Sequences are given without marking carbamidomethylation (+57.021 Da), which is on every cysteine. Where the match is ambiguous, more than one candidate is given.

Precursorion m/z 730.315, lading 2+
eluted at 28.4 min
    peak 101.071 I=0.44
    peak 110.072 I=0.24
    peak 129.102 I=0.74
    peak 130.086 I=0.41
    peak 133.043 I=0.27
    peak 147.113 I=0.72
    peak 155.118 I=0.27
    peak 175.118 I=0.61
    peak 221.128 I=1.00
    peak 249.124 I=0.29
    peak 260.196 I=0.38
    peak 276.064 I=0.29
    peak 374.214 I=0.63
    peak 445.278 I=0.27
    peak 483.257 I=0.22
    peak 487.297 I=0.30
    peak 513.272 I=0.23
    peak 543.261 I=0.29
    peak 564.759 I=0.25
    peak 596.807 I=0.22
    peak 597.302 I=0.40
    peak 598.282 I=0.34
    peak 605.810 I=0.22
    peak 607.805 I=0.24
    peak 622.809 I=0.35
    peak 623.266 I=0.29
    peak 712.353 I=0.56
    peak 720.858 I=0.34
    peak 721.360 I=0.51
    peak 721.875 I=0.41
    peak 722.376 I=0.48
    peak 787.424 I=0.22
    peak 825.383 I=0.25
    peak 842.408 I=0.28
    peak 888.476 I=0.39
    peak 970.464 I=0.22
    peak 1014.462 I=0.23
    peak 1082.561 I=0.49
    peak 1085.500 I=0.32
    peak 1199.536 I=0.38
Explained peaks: 101.071 Imm-Q, 110.072 Imm-H, 133.043 Imm-C(cam), 175.118 y1, 374.214 y3, 487.297 y4, 623.266 y10^2, 825.383 y7-NH3, 842.408 y7, 970.464 y8, 1085.500 y9
Likeliest peptide: VDCDQH[Oxidation]SDIAQR
Conf.: 70%
Precursor neutral mass: 1458.615 Da

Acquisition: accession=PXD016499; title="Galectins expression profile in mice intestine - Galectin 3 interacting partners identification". Taxon: Mus musculus. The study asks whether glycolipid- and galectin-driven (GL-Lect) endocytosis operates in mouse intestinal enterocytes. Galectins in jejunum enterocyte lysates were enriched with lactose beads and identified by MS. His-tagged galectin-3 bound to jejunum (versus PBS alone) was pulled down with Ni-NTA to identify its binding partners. Jejunum enterocyte lysates (Triton X-100/NP40); lactose-agarose pull-down with on-bead trypsin/LysC digestion, or Gal3-His Ni-NTA pull-down, SDS-PAGE band, in-gel digestion, StageTip desalting; nanoLC-MS/MS on Q Exactive HF-X or Orbitrap Fusion. Experimental condition: strain: C57BL/6; material: jejunum enterocytes. The proteins were cleaved with trypsin. The method of fragmentation was HCD.